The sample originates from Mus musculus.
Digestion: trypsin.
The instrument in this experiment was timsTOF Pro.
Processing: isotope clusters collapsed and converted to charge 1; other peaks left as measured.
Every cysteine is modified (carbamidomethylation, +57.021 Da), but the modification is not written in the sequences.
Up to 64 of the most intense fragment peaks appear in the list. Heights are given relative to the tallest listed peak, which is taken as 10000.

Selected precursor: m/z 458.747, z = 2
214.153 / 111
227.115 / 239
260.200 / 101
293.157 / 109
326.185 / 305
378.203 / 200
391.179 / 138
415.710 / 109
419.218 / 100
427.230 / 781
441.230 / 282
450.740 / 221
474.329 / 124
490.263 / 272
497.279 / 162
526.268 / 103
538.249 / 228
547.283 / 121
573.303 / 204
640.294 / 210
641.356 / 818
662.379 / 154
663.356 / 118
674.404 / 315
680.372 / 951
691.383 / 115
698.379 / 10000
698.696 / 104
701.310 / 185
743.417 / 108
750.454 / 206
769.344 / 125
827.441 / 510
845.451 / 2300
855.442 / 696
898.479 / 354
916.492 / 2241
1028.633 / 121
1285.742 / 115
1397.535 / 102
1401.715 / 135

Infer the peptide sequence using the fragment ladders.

A precursor at m/z 458.747 with charge 2+ means a neutral mass of 915.479 Da.

y-ion series, C-terminus onward, starting at 19.018 (water plus a proton):
y2 227.115: +208.097 = perhaps A + H (order unknown)
y3 326.185: +99.070 = V
y4 427.230: +101.045 = T
y 641.356: +214.126 = perhaps L/I + T (order unknown)
y 698.379: +57.023 = G
y 845.451: +147.072 = F
MH+ minus the last y ion: 71.04 = A

What the steps support is AFG[214.126]TV[208.097]; they leave the rest open.

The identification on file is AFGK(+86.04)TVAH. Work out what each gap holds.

Gap 214.126 -> K(+86.04) (214.132)
Gap 208.097 -> AH (208.096)
The whole peptide comes to 915.481 Da, against 915.479 measured.

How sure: 0.90
Peak labels:
227.115 y2
326.185 y3
427.230 y4
641.356 y5
698.379 y6
845.451 y7
490.263 b4
680.372 y6-H2O
827.441 y7-H2O
573.303 b5-H2O
743.417 b7-H2O
916.492 precursor